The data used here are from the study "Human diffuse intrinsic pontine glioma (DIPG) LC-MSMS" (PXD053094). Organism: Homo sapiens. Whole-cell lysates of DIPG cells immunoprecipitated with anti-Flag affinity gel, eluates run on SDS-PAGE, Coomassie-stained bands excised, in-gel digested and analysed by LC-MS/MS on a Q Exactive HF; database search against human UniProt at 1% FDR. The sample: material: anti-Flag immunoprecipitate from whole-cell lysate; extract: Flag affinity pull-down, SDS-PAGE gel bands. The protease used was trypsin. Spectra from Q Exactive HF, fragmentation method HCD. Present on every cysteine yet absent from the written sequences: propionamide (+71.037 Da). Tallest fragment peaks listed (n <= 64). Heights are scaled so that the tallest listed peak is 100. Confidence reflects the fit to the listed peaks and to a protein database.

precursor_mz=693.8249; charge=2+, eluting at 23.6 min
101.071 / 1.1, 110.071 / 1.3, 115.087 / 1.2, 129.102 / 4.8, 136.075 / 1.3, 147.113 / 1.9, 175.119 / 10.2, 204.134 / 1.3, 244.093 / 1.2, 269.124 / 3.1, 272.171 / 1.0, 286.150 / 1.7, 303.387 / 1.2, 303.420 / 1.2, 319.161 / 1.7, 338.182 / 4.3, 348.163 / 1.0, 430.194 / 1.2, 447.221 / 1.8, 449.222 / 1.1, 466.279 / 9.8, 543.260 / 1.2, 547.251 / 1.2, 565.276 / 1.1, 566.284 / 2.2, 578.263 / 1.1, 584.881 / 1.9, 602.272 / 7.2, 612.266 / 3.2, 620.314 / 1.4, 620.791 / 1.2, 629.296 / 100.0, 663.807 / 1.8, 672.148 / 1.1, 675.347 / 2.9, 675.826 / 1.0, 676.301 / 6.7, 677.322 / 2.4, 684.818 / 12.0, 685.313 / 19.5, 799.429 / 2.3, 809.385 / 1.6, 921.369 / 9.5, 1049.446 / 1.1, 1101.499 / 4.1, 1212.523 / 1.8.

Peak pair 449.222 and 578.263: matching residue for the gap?
Measured gap 129.041 versus residue mass 129.043: a match to glutamate (E).

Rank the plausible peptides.
ERYENNDKYR
Certainty: very high, 99%

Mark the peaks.
Y immonium 136.075
y1 175.119
int EN 244.093
b2-NH3 269.124
b2 286.150
y2 338.182
b3 449.222
y3 466.279
b4 578.263
y9-NH3^2 620.791
y9^2 629.296
parent-H2O^2 684.818
parent-NH3^2 685.313
y6 809.385
b7 921.369
b8 1049.446
y8 1101.499
b9 1212.523

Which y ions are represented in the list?
y1, y2, y3, y6, y8 and y9.

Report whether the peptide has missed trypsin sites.
2, on the C-terminal side of R2 and K8.